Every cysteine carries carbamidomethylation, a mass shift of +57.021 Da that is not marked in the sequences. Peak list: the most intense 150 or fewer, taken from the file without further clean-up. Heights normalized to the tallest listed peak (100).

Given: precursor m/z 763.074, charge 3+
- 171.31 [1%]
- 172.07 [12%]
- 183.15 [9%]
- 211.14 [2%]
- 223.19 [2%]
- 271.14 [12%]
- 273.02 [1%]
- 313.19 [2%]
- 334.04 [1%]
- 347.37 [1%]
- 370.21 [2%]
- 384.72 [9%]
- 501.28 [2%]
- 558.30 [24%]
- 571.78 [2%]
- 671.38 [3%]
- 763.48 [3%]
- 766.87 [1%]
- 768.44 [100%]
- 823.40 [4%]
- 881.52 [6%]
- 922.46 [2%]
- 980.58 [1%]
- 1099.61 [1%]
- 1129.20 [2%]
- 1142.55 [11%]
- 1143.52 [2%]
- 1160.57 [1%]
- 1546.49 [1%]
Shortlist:
- [Carbamyl]-QVVDPSKDFTFVLPIGASAPR, 90%
Theoretical neutral mass: 2286.2008 Da
Explained intensity: 88%
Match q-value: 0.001
Taxon: Nitrososphaera viennensis
Measured neutral mass: 2286.200 Da
Order not shown by the fragments: D4-V12, A17-R21
Labelled peaks: y5 = 501.28 | y6 +G = 558.30 | y7 +I = 671.38 | y8 +P = 768.44 | y8++ = 384.72 | y9 +L = 881.52 | b1 +[Carbamyl]-Q = 172.07 | b2 +V = 271.14 | b3 +V = 370.21 | b10-H2O = 1142.55 | b10-H2O++ = 571.78 | int. LP-CO = 183.15 | int. LP = 211.14 | int. PSK = 313.19

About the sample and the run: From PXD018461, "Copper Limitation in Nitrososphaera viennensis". The sample analysed here came from Nitrososphaera viennensis EN76. Sample details: strain: EN76; material: cells; treatment: copper limitation (TETA chelator); time: 13 days; extract: TRIzol protein extract. Protein digestion was performed with trypsin. Instrument | Q Exactive Plus. Multiply charged fragments may be listed at their singly charged m/z, since the data were charge-deconvoluted.